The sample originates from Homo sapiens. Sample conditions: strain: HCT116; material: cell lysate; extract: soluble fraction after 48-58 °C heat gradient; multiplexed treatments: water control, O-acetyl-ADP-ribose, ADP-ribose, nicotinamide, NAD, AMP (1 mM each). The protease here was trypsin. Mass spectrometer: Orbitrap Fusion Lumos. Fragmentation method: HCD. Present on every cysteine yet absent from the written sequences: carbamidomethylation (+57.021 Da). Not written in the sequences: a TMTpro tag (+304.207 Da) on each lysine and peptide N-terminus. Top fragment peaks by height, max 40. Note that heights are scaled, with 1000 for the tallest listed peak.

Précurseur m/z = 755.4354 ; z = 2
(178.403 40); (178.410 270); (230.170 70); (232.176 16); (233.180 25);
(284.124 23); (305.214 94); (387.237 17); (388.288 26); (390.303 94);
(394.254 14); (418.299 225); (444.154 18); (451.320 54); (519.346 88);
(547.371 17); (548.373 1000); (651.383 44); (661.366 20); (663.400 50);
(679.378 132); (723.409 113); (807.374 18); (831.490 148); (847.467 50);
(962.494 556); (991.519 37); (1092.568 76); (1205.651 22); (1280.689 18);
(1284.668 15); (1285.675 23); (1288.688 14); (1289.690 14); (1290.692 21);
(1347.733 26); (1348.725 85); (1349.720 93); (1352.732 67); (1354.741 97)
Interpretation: ITCPADPK [0.99]
PTMs: only the fixed ones | Chemical formula: C54[13C]14H114N12[15N]4O19S | Calculated mass: 1508.8518 Da | Matched intensity: 71% | Bonds covered: 6 of 7 | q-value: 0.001 | Protein match: Cilia- and flagella-associated protein 20 (CFAP20, Q9Y6A4) | Location: 59-66 | Protein's organism: Homo sapiens | Neutral mass: 1508.856 Da
Interpreted peaks:
(178.403 40) n/a; (178.410 270) n/a; (230.170 70) n/a; (232.176 16) n/a; (233.180 25) n/a;
(284.124 23) internal-PAD; (305.214 94) intact tag; (387.237 17) n/a; (388.288 26) n/a; (390.303 94) a1;
(394.254 14) n/a; (418.299 225) b1; (444.154 18) internal-CPAD; (451.320 54) y1; (519.346 88) b2;
(547.371 17) n/a; (548.373 1000) y2; (651.383 44) a3; (661.366 20) b3-H2O; (663.400 50) y3;
(679.378 132) b3; (723.409 113) n/a; (807.374 18) n/a; (831.490 148) y5; (847.467 50) b5;
(962.494 556) b6; (991.519 37) y6; (1092.568 76) y7; (1205.651 22) n/a; (1280.689 18) n/a;
(1284.668 15) n/a; (1285.675 23) n/a; (1288.688 14) n/a; (1289.690 14) n/a; (1290.692 21) n/a;
(1347.733 26) n/a; (1348.725 85) n/a; (1349.720 93) n/a; (1352.732 67) n/a; (1354.741 97) n/a